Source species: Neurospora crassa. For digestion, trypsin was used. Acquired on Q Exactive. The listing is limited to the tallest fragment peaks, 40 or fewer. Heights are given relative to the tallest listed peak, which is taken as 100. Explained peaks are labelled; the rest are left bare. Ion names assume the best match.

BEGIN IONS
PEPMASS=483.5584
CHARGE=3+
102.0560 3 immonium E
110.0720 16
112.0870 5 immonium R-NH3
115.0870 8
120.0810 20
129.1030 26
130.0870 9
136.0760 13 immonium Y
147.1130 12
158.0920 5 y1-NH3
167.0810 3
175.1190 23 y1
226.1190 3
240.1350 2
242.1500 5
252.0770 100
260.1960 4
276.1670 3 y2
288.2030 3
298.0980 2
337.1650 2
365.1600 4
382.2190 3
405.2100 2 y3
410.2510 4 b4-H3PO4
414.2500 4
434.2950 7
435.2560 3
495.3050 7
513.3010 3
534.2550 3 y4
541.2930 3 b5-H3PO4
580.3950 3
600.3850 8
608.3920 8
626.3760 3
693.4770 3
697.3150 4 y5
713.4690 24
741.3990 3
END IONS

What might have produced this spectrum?
1. RIS(ph)AMIYEETR - 90%
2. RISAMIY(ph)EETR - 5%

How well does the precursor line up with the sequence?
Theoretical m/z 483.5583; mass error +0.2 ppm.

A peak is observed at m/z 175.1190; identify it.
m/z 175.1190 = y1; the last residue (R), charge 1+.

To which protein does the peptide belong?
Histone H4 (hH4-1, P04914), residues 46 to 56.